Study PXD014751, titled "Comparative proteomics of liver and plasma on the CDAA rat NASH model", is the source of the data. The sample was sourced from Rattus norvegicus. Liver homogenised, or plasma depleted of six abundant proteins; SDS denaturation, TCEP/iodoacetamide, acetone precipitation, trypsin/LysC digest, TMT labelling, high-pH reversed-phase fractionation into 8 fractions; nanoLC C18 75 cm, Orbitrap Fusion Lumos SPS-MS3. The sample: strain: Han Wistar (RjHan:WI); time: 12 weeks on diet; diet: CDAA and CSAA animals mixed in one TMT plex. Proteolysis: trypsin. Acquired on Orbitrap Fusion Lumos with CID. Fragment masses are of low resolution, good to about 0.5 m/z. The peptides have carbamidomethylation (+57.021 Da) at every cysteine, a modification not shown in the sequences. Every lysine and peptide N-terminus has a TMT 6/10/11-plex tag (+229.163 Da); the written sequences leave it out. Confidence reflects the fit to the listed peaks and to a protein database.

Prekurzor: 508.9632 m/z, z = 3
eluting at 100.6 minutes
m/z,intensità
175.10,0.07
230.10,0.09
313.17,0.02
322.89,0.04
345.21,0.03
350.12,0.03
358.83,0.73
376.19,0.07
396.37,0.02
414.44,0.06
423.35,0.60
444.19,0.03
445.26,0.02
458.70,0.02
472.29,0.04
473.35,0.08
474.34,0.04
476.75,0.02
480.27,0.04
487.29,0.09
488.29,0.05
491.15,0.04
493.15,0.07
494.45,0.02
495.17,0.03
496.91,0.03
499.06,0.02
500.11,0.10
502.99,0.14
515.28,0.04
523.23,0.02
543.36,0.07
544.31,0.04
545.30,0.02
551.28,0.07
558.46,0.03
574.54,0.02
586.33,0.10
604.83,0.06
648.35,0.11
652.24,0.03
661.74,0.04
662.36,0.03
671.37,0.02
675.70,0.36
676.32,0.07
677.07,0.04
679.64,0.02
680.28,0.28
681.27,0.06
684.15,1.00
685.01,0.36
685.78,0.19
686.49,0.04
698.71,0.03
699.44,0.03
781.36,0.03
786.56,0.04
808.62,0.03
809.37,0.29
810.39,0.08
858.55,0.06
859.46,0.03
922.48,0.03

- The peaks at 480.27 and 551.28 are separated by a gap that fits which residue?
  The interval measures 71.01 and matches alanine (A), residue mass 71.04.

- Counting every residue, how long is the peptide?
  Length: 9 residues.

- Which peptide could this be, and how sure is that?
  SYAEELAKR
Reliability: confident

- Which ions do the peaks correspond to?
  y1 175.10
y4++ 358.83
y5++ 423.35
b2 480.27
precursor-H2O+++ 502.99
b3 551.28
y3-NH3 586.33
y8++ 604.83
b8++ 675.70
b4 680.28
b4 M+1 681.27
b5 809.37
b5 M+1 810.39
b6 922.48

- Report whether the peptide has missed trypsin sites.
  The missed-cleavage count is 1, with no cut after K8.

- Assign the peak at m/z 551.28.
  The ion at m/z 551.28 is b3, corresponding to the first 3 residues (SYA), charge 1+.

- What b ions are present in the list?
  b2, b3, b4, b5, b6 and b8.